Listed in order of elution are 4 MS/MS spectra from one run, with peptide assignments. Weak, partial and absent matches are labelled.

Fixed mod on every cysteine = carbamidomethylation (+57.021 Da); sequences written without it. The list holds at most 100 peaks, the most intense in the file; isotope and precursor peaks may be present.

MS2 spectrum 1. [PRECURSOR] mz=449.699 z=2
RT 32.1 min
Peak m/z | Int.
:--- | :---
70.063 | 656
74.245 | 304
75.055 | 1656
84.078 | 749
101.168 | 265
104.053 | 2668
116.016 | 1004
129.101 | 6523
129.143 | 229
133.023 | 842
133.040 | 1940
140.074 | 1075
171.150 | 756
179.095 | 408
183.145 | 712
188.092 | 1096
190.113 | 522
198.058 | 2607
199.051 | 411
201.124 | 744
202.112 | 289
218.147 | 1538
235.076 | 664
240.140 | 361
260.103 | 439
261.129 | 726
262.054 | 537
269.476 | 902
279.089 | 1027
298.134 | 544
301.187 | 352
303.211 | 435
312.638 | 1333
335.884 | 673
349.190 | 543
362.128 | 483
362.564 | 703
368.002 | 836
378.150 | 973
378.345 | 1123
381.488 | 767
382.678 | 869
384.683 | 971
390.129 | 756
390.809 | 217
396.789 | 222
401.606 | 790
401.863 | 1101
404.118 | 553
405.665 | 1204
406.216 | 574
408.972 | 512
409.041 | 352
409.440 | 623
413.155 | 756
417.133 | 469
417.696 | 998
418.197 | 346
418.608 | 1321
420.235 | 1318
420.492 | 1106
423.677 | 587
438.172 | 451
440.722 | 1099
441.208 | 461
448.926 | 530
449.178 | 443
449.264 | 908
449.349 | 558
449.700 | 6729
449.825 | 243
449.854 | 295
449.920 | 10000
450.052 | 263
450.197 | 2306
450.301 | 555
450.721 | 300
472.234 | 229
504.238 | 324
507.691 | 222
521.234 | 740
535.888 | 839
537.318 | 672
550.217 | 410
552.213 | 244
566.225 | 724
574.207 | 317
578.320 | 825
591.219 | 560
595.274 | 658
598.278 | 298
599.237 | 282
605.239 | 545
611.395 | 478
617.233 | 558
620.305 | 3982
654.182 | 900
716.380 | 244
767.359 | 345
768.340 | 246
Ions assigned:
- 218.147: y2
- 349.190: y3
- 406.216: y4
- 521.234: y5
- 620.305: y6
- 279.089: b2
- 378.150: b3
- 201.124: y2-NH3
- 417.696: parent-CH4SO 2+
- 104.053: immonium M
- 418.197: parent-CH4SO 2+ isotope
Candidates:
- MM[Oxidation]VDGMKA: possible
- M[Oxidation]MVDGMKA: unlikely
Taxon: Haloferax mediterranei
Precursor neutral mass: 897.383 Da

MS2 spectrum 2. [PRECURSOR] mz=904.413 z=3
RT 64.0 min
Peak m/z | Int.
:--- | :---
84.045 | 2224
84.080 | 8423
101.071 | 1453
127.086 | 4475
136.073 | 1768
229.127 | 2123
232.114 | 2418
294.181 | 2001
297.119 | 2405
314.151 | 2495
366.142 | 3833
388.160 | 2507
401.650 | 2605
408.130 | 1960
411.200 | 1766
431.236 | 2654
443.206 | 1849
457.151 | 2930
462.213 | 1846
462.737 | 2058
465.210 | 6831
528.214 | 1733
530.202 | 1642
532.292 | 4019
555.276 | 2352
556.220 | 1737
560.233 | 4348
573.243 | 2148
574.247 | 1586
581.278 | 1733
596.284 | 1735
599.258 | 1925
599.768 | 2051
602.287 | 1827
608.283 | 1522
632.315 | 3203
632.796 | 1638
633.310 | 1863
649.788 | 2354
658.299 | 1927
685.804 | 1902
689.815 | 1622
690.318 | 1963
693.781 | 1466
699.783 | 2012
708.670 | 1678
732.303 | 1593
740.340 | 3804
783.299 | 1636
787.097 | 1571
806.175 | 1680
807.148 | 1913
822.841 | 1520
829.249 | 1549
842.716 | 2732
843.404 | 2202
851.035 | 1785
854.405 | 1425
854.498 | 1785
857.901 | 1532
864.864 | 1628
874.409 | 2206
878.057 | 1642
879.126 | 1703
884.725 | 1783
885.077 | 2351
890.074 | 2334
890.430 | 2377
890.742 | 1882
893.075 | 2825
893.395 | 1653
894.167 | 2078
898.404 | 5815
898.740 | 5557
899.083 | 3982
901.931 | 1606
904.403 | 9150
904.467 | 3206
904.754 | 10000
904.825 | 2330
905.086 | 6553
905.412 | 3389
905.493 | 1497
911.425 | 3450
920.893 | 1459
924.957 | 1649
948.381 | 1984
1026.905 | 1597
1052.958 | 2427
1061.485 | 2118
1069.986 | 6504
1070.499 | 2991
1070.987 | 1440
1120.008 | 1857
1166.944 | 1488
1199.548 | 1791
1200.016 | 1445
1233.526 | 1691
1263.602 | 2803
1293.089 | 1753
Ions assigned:
- 294.181: y2
- 431.236: y3
- 532.292: y4
- 555.276: y9 2+
- 1263.602: y11
- 632.315: y11 2+
- 689.815: y12 2+
- 740.340: y13 2+
- 1069.986: y19 2+
- 1199.548: y21 2+
- 842.716: y22 3+
- 314.151: b3
- 573.243: b5
- 948.381: b9
- 560.233: b10 2+
- 901.931: y16-H2O 2+
- 1061.485: y19-NH3 2+
- 297.119: b3-NH3
- 457.151: b4-NH3
- 556.220: b5-NH3
- 658.299: b12-H2O 2+
- 101.071: a1
- 898.404: parent-H2O 3+
- 84.045: immonium E-H2O
- 84.080: immonium K-NH3
- 136.073: immonium Y
- 574.247: b5 isotope
- 690.318: y12 2+ isotope
- 898.740: parent-H2O 3+ isotope
- 899.083: parent-H2O 3+ 2nd isotope
Candidates:
- QGQCVSCAGK[Carbamyl]ITDGPADEYVTHFK: probable
Taxon: Haloferax mediterranei
Precursor neutral mass: 2710.217 Da

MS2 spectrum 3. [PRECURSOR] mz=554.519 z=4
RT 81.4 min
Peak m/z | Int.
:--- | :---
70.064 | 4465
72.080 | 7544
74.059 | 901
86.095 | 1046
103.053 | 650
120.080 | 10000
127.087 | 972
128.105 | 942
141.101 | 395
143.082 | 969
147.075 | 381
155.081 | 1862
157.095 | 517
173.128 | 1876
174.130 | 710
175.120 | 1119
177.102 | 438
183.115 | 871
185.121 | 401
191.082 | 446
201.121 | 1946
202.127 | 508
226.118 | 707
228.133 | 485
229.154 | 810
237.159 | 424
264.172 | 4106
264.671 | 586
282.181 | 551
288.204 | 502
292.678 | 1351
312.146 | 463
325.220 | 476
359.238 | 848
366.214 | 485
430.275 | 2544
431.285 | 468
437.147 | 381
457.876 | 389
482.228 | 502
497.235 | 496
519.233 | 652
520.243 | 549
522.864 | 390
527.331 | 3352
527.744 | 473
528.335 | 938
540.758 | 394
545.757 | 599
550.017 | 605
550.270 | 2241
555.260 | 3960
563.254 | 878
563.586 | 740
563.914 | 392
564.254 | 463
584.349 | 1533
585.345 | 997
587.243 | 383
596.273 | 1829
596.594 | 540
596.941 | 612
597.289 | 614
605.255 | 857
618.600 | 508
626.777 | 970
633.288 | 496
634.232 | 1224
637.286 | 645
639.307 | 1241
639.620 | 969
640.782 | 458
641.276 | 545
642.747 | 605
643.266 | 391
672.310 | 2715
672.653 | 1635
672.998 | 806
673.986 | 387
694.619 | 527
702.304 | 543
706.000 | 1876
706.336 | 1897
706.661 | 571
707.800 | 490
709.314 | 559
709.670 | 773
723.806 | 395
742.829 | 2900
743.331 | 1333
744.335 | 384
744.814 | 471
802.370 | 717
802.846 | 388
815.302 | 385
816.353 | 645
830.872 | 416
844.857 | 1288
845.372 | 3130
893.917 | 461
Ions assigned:
- 175.120: y1
- 288.204: y2
- 359.238: y3
- 430.275: y4
- 527.331: y5
- 264.172: y5 2+
- 584.349: y6
- 292.678: y6 2+
- 366.214: y7 2+
- 893.917: y18 2+
- 201.121: b2
- 183.115: b2-H2O
- 282.181: b3-H2O
- 173.128: a2
- 550.017: parent-H2O 4+
- 550.270: parent-NH3 4+
- 127.087: int GP-CO
- 143.082: int AA
- 155.081: int GP
- 226.118: int GPA
- 70.064: immonium P
- 72.080: immonium V
- 74.059: immonium T
- 86.095: immonium L/I
- 120.080: immonium F
- 264.671: y5 2+ isotope
- 528.335: y5 isotope
Candidates:
- VTVEVGTQANDGAFGFGPAAIR + a calcium ion in place of two protons (+37.947 Da) (site open): possible
Precursor neutral mass: 2214.047 Da

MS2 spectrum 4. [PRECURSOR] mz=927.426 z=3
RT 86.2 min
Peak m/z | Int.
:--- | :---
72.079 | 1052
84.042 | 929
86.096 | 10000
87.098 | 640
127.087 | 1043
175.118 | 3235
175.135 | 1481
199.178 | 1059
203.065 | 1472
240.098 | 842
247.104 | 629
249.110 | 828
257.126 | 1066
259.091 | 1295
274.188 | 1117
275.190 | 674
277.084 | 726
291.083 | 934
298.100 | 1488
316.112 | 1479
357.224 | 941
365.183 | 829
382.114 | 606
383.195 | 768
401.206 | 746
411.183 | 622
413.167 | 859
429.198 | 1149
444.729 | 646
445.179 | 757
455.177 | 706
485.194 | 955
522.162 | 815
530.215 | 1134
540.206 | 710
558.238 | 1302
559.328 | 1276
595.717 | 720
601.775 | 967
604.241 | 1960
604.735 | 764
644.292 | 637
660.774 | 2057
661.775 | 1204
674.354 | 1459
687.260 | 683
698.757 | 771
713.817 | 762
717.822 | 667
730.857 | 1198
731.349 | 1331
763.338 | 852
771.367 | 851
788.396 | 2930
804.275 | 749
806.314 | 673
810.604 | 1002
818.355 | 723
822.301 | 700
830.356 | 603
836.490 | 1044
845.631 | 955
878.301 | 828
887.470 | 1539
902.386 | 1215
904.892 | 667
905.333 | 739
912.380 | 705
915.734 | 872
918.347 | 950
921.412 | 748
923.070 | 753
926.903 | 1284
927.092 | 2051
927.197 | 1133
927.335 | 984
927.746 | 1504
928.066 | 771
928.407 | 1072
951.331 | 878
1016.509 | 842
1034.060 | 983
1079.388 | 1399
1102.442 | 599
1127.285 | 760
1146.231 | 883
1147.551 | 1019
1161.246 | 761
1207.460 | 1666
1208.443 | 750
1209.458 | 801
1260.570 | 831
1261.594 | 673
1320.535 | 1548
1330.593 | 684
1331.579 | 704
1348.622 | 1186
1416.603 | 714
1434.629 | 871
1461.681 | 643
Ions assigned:
- 175.118: y1
- 274.188: y2
- 559.328: y4
- 674.354: y5
- 788.396: y6
- 887.470: y7
- 1016.509: y8
- 1260.570: y10
- 730.857: y12 2+
- 316.112: b3
- 429.198: b4
- 558.238: b5
- 951.331: b8
- 1079.388: b9
- 1207.460: b10
- 1320.535: b11
- 771.367: y6-NH3
- 1330.593: y11-NH3
- 298.100: b3-H2O
- 411.183: b4-H2O
- 687.260: b6-H2O
- 1416.603: b12-NH3
- 921.412: parent-H2O 3+
- 522.162: int M[Oxidation]DMQ
- 72.079: immonium V
- 86.096: immonium L/I
- 87.098: immonium L/I isotope
Candidates:
- EGEIEM[Oxidation]DMQQILSDEEVNDK[Carbamyl]NVR: likely
- EGEIEMDM[Oxidation]QQILSDEEVNDK[Carbamyl]NVR: unlikely
Taxon: Haloferax mediterranei
Precursor neutral mass: 2779.256 Da

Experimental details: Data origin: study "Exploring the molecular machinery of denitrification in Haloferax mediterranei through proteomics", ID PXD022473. Sample source (organism): Haloferax mediterranei ATCC 33500. Conditions of this sample: strain: R-4 (ATCC 33500); material: membrane fraction (detergent micelles); genotype: wild type; treatment: anaerobic with 50 mM nitrate (denitrifying); time: 6 days anaerobic incubation; medium: 20% salt water with 0.5% yeast extract; extract: Triton X-100 solubilised membrane proteins; method: reversed-phase peptide LC, positive ESI QTOF, Auto MS/MS. The protease used was trypsin. Precursors were fragmented using CID.